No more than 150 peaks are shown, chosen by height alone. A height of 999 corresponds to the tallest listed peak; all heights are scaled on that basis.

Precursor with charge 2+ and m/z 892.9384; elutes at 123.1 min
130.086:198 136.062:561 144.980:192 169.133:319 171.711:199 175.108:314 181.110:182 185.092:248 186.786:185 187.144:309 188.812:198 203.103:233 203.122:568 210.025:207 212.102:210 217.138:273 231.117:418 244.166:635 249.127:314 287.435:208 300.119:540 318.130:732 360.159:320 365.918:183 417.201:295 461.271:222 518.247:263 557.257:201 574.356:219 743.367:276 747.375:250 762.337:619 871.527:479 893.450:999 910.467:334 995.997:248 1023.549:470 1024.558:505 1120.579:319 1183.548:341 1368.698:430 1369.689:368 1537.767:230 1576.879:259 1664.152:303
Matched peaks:
ion	m/z
a2	175.108
b2-H2O	185.092
b2	203.103
y2-H2O	231.117
y2	249.127
b3-H2O	300.119
b3	318.130
y3-H2O	360.159
b4	417.201
b5	518.247
b6-H2O	557.257
y7	762.337
b9	910.467
b10	1023.549
b10 13C	1024.558
y13	1368.698
y13 13C	1369.689
Match: TTDVTGVVHLPEGTEMV (very high)
PTMs: none; Molecular formula: C76H125N19O28S; Cleavages seen: 7 of 16; Source protein: Elongation factor Tu (tuf, P64028); Location: 335-351; Protein's organism: Staphylococcus aureus; Neutral mass: 1783.862 Da

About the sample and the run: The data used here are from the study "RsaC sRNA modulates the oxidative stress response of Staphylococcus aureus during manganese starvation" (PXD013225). Species of origin: Staphylococcus aureus. Digested with trypsin.